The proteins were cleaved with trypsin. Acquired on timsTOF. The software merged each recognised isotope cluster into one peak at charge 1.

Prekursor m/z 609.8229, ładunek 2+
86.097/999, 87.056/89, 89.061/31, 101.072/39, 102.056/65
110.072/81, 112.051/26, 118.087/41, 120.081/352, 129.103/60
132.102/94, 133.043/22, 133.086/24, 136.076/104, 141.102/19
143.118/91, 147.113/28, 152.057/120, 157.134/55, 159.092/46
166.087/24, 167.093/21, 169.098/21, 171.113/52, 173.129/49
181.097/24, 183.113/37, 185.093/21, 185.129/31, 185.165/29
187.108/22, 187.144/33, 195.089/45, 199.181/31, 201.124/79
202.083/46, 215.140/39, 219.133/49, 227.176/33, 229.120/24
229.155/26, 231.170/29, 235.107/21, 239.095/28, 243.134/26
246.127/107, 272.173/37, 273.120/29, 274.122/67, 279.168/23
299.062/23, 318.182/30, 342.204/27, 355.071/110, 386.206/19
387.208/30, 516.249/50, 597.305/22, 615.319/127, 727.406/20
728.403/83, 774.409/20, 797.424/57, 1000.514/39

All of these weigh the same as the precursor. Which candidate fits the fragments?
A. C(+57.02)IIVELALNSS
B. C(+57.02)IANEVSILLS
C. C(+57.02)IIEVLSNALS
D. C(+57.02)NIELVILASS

Answer: C

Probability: 99%
Labelled peaks: [(219.133, "y2"), (274.122, "b2"), (387.208, "b3"), (516.249, "b4"), (615.319, "b5"), (728.403, "b6"), (1000.514, "b9"), (201.124, "y2-H2O"), (386.206, "y4-H2O"), (597.305, "b5-H2O"), (797.424, "b7-H2O"), (133.043, "a1"), (246.127, "a2"), (157.134, "internal-AL-CO"), (185.129, "internal-AL"), (199.181, "internal-II-CO"), (202.083, "internal-SN"), (215.140, "internal-IE-CO"), (227.176, "internal-II"), (229.120, "internal-EV"), (243.134, "internal-IE"), (273.120, "internal-SNA"), (342.204, "internal-IEV"), (86.097, "immonium L/I"), (87.056, "immonium N"), (102.056, "immonium E")]